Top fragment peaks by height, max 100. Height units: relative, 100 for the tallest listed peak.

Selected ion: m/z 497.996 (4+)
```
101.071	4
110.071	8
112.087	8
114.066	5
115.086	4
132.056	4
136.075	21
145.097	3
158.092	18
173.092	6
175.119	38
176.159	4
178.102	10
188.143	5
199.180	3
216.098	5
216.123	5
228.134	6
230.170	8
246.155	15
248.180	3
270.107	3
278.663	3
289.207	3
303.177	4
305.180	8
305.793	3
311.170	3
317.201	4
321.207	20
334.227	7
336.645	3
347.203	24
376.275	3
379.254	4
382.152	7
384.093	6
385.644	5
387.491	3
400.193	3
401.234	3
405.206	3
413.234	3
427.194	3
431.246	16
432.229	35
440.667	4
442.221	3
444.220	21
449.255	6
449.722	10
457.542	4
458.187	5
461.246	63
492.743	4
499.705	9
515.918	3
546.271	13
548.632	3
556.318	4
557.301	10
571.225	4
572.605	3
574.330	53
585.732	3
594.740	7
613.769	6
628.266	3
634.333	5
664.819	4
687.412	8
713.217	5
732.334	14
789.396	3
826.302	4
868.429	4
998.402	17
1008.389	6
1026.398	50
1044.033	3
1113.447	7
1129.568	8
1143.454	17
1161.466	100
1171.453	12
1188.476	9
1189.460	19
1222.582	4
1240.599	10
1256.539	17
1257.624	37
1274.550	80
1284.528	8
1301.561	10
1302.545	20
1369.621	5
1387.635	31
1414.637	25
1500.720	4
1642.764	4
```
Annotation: no assignments
Possible identities: no confident match

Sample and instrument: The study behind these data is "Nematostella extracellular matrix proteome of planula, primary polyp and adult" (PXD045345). Species: Nematostella vectensis. Sample details: material: decellularized mesoglea (extracellular matrix). Cleaved with trypsin. Acquired on Q Exactive.